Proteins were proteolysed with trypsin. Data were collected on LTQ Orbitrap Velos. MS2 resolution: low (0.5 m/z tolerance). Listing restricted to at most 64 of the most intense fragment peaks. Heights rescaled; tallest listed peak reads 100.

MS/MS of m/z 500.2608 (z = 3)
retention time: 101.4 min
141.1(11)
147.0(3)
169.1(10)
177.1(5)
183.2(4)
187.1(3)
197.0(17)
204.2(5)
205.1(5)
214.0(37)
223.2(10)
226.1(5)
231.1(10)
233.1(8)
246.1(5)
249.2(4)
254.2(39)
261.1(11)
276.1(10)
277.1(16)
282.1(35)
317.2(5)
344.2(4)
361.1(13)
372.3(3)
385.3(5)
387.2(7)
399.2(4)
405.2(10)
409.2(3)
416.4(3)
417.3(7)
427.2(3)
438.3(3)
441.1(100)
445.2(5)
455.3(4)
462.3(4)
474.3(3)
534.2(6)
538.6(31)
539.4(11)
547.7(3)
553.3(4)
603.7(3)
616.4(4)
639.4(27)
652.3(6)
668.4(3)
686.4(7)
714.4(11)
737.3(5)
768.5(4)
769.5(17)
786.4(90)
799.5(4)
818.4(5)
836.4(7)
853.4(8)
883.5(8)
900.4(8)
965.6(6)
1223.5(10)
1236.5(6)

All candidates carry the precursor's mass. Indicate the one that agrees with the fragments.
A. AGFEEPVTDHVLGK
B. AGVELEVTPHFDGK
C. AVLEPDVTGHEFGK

Answer: A
Tally of matched b and y ions: 16 for A, 7 for B and 3 for C.

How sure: 99%
Explained peaks: 147.0 y1, 187.1 y2-NH3, 204.2 y2, 276.1 b3, 277.1 y5^2, 317.2 y3, 385.3 y7^2, 387.2 b4-H2O, 399.2 y4-NH3, 405.2 b4, 534.2 b5, 547.7 y10^2, 553.3 y5, 639.4 b12-H2O^2, 668.4 y6, 714.4 y13^2, 769.5 y7, 965.6 y9, 1223.5 y11